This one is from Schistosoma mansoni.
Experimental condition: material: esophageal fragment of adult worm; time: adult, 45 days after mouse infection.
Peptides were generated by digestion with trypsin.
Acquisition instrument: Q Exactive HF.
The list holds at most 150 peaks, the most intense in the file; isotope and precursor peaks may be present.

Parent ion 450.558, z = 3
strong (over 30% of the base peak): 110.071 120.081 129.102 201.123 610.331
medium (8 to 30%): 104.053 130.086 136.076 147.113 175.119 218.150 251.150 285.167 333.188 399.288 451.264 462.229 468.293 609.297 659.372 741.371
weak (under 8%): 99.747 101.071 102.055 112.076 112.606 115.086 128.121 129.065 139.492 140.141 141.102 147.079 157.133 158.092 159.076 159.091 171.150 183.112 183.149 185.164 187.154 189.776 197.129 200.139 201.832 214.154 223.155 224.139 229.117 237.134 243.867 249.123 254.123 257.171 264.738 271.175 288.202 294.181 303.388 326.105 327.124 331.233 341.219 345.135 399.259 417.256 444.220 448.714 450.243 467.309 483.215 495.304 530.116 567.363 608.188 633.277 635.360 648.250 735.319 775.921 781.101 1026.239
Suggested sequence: (+57.02)-RAPIDMFEGTR
Probability: 65%
Neutral mass: 1348.652 Da
Peaks accounted for: 175.119 is y1 +R; 333.188 is y3 +GT; 462.229 is y4 +E; 609.297 is y5 +F; 285.167 is b2 +(+57.02)-RA; 495.304 is b4 +PI; 610.331 is b5 +D; 741.371 is b6 +M; 158.092 is y1-NH3; 444.220 is y4-H2O; 257.171 is a2; 467.309 is a4; 159.076 is internal GT; 201.123 is internal ID-CO; 229.117 is internal ID; 102.055 is immonium E; 104.053 is immonium M; 120.081 is immonium F